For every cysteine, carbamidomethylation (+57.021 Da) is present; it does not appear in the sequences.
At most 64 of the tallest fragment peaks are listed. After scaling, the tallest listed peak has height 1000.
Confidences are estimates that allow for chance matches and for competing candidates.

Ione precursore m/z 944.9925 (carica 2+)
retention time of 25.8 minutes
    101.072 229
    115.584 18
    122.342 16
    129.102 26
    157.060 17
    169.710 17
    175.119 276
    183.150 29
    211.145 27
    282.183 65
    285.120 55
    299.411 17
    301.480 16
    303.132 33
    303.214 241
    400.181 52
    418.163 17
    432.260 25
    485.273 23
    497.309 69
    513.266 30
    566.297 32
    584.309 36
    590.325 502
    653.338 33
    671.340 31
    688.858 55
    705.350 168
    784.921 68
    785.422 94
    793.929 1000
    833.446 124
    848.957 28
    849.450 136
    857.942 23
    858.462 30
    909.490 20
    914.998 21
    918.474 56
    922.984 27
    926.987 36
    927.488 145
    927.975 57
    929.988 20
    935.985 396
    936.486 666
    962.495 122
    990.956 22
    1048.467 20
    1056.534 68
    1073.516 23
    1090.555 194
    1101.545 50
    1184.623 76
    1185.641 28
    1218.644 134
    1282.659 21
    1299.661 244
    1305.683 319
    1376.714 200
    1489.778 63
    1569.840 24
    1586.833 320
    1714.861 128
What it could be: {"SSQPLASKQEKDGTEKR": 0.99}
Mass error: +2.9 ppm; Protein match: High mobility group protein HMG-I/HMG-Y (HMGA1, P17096); Organism: Homo sapiens; Precursor neutral mass: 1887.970 Da
Ions assigned:
101.07 → Q immonium
157.06 → b2-H2O
175.12 → y1
183.15 → int. PL-CO
211.15 → int. PL
282.18 → int. PLA
285.12 → b3-H2O
303.13 → b3
303.21 → y2
400.18 → b4
432.26 → y3
485.27 → a5
497.31 → int. PLASK
513.27 → b5
566.30 → b6-H2O
584.31 → b6
590.33 → y5
653.34 → y11++
671.34 → b7
688.86 → y12++
705.35 → y6
784.92 → y14-H2O++
785.42 → y14-NH3++
793.93 → y14++
833.45 → y7
848.96 → y15-H2O++
849.45 → y15-NH3++
857.94 → b16++
909.49 → b9-H2O
927.49 → b9
935.99 → prec-H2O++
936.49 → prec-NH3++
962.50 → y8
1056.53 → b10
1073.52 → y9-NH3
1090.56 → y9
1184.62 → b11
1218.64 → y10
1299.66 → b12
1305.68 → y11
1376.71 → y12
1489.78 → y13
1569.84 → y14-NH3
1586.83 → y14
1714.86 → b16

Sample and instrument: The sample comes from Homo sapiens. Sample details: strain: HCC1143; material: cells; extract: HLA class I bound peptides (immunoprecipitation); method: Q Exactive. Fragmentation: HCD.